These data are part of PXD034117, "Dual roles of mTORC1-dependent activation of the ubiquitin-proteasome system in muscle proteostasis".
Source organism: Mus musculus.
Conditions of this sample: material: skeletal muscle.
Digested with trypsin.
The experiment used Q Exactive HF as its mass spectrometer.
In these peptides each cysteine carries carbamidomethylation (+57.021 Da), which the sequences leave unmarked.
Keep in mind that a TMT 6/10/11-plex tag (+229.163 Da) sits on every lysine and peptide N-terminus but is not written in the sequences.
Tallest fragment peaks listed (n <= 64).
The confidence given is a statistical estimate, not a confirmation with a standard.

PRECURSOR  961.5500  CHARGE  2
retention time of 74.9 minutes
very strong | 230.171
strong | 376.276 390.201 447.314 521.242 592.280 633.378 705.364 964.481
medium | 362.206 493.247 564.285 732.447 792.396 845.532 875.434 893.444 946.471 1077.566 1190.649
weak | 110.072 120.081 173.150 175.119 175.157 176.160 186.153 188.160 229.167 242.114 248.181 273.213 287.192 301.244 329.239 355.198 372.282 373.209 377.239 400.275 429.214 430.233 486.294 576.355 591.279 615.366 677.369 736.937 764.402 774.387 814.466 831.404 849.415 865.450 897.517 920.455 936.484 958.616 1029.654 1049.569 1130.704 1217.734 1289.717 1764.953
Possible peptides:
1. CMALSTAILVGEAK (confident, 99%)
Molecular formula: C78[13C]8H150N18[15N]2O24S2
Theoretical neutral mass: 1921.0782 Da
Precursor error: +3.7 ppm
Neutral mass: 1921.085 Da
Interpreted peaks: y1 376.28, y2 447.31, y3 576.36, y4 633.38, y5 732.45, y6 845.53, y7 958.62, y8 1029.65, y9 1130.70, y10 1217.73, b1 390.20, b2 521.24, b3 592.28, b4 705.36, b5 792.40, b6 893.44, b7 964.48, b8 1077.57, b9 1190.65, b10 1289.72, y4-H2O 615.37, b5-H2O 774.39, b6-H2O 875.43, b7-H2O 946.47, a1 362.21, a2 493.25, a3 564.29, a4 677.37, a5 764.40, a6 865.45, a7 936.48, a8 1049.57, int. ALST 373.21, cleaved tag 230.17